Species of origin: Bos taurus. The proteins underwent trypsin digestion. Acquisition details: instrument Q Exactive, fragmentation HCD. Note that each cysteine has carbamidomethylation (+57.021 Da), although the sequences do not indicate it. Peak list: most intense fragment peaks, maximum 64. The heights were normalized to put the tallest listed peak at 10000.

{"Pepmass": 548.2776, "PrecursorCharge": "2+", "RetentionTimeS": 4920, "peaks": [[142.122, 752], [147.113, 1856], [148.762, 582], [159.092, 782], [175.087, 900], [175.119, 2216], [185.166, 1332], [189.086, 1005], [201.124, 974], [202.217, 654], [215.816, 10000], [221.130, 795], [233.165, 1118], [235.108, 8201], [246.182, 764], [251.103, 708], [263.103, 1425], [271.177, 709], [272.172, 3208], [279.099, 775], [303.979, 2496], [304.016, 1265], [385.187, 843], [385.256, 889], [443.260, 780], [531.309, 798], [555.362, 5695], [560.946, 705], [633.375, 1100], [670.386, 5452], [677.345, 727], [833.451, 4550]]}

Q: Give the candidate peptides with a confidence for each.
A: DFYDGLLPR (near certain, 99%)

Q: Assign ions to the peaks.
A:
175.119 y1
235.108 a2
251.103 internal YD-CO
263.103 b2
272.172 y2
279.099 internal YD
385.256 y3
555.362 y5
670.386 y6
833.451 y7

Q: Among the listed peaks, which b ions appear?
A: b2.

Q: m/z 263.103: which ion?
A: m/z 263.103 represents b2, namely the first 2 residues (DF), charge 1+.